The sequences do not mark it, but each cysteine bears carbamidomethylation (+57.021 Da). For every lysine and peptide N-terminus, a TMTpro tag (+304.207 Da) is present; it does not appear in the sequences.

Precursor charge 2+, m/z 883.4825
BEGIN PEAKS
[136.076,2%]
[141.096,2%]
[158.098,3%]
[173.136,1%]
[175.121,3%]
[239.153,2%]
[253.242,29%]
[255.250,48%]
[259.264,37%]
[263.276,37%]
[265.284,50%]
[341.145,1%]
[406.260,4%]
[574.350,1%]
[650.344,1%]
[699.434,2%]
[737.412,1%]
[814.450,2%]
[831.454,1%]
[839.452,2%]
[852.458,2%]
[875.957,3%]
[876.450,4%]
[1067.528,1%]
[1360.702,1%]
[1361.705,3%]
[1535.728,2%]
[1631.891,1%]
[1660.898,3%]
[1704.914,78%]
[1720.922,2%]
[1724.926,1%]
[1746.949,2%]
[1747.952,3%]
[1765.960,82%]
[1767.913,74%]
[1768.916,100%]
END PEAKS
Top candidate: TPAYSQDTFK
Match confidence: more likely than not, 80%
Other contenders: anything else (less likely, 20%)
Measured neutral mass: 1764.950 Da
Fragment ions:
BEGIN PEAKS
[136.076,2%] (immonium Y)
[141.096,2%] (unassigned)
[158.098,3%] (unassigned)
[173.136,1%] (unassigned)
[175.121,3%] (unassigned)
[239.153,2%] (unassigned)
[253.242,29%] (unassigned)
[255.250,48%] (unassigned)
[259.264,37%] (unassigned)
[263.276,37%] (unassigned)
[265.284,50%] (unassigned)
[341.145,1%] (unassigned)
[406.260,4%] (b1+)
[574.350,1%] (b3+)
[650.344,1%] (unassigned)
[699.434,2%] (y3+)
[737.412,1%] (b4+)
[814.450,2%] (unassigned)
[831.454,1%] (unassigned)
[839.452,2%] (unassigned)
[852.458,2%] (unassigned)
[875.957,3%] (unassigned)
[876.450,4%] (unassigned)
[1067.528,1%] (b7+)
[1360.702,1%] (y9+)
[1361.705,3%] (unassigned)
[1535.728,2%] (unassigned)
[1631.891,1%] (unassigned)
[1660.898,3%] (unassigned)
[1704.914,78%] (unassigned)
[1720.922,2%] (unassigned)
[1724.926,1%] (unassigned)
[1746.949,2%] (unassigned)
[1747.952,3%] (unassigned)
[1765.960,82%] (p+)
[1767.913,74%] (unassigned)
[1768.916,100%] (unassigned)
END PEAKS

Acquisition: Origin (species): Cricetulus griseus. Proteins were cut into peptides with trypsin. The mass spectrometer was timsTOF Pro.